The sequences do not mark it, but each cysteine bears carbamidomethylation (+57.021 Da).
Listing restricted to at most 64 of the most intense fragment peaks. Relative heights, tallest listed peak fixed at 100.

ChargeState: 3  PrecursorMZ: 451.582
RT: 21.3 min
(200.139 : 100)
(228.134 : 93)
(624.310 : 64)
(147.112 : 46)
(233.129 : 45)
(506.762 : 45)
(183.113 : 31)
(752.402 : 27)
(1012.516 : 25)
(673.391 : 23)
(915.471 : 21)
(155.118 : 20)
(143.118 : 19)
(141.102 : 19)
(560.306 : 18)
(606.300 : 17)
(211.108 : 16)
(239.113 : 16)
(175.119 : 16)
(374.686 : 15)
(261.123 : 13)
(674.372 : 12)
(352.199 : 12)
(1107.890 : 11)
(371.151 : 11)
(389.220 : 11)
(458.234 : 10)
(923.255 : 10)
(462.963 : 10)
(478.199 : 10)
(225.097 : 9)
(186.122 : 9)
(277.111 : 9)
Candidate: INIPYKPNEHK
Estimated confidence: near certain
Next best: none close
Molecular formula: C62H97N17O17
Matched intensity: 64%
Bonds covered: 6 of 10
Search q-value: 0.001
Measured neutral mass: 1351.724 Da
Residues whose order the peaks leave open: I1-N2, P7-H10
Assignments: y1 147.112 | y5 624.310 | y6 752.402 | y7 915.471 | y7++ 458.234 | y8 1012.516 | y8++ 506.762 | b2 228.134 | y5-H2O 606.300 | b2-NH3 211.108 | a2 200.139 | int PY-CO 233.129 | int PY 261.123

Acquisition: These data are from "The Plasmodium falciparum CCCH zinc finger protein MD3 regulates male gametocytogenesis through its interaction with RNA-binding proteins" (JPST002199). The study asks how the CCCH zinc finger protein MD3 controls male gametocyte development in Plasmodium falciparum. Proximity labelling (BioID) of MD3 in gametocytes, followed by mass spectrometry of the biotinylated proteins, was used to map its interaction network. Conditions of this sample: organism: Plasmodium falciparum. Proteolytic enzyme: trypsin. Fragmented by HCD.